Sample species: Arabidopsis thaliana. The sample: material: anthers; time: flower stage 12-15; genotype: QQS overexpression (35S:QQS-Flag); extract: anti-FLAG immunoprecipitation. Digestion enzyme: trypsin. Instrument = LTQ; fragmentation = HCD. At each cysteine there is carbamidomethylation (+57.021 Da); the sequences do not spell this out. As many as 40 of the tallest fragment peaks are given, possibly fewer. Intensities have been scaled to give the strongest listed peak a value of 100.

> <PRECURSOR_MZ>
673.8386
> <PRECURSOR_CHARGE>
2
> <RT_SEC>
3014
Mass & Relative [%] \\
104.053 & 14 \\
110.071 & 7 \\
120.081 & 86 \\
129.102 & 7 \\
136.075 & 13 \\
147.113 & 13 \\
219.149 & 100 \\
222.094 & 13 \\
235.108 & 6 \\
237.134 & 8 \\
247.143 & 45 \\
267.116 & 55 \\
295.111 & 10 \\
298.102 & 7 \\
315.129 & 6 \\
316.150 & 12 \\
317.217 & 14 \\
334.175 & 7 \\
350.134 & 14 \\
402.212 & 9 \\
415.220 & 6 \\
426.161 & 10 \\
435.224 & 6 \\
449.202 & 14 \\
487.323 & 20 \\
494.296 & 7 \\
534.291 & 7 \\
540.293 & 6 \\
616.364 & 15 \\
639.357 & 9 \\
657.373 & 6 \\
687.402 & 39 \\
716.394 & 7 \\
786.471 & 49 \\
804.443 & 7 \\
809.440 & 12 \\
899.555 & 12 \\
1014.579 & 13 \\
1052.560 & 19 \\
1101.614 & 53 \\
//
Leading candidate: MYSGVSLDSFLK (confidence 0.90)
Theoretical neutral mass: 1345.6588 Da
Error: +2.9 ppm
Bonds covered: 4 of 11
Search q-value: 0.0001
Residues the ladder does not order: M1-Y2, S3-V5, S6-D8, S9-L11
Fragment assignments: 147.113 (y1 +K) | 494.296 (y4 +SFL) | 809.440 (y7 +SLD) | 1052.560 (y10 +SGV) | 295.111 (b2 +MY) | 129.102 (y1-H2O) | 267.116 (a2) | 316.150 (internal SLD) | 350.134 (internal DSF) | 415.220 (internal VSLD) | 104.053 (imm(M)) | 120.081 (imm(F)) | 136.075 (imm(Y))
Probably mixed in: VFSDIVAEGLGIK, 2+, precursor 674.38. Ions: 247.143 (b2) | 317.217 (y3) | 334.175 (b3) | 449.202 (b4) | 487.323 (y5) | 616.364 (y6) | 687.402 (y7) | 786.471 (y8) | 899.555 (y9) | 1014.579 (y10) | 1101.614 (y11)